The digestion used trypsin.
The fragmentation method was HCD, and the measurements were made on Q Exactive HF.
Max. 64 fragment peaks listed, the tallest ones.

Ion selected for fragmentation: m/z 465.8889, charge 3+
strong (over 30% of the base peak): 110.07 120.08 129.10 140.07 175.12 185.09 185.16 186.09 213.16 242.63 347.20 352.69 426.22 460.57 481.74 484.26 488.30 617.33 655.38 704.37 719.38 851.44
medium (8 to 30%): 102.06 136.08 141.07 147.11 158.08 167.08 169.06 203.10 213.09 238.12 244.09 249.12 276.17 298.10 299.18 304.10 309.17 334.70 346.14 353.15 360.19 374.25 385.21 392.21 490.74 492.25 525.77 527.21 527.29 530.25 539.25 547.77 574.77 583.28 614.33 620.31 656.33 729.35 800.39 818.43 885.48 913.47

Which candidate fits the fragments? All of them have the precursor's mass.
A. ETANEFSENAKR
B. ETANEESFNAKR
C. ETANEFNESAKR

The answer is A. The b and y ion matches total 12 for A, 8 for B and 9 for C.

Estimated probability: 99%
Peak assignments:
a1	102.06
imm F	120.08
y1	175.12
a2	203.10
b2-H2O	213.09
y5 2+	309.17
y6 2+	352.69
y3	374.25
y7 2+	426.22
y8-H2O 2+	481.74
y4	488.30
y8 2+	490.74
b5-H2O	527.21
y9-NH3 2+	539.25
y9 2+	547.77
y10-NH3 2+	574.77
y10 2+	583.28
y5	617.33
y6	704.37
y7	851.44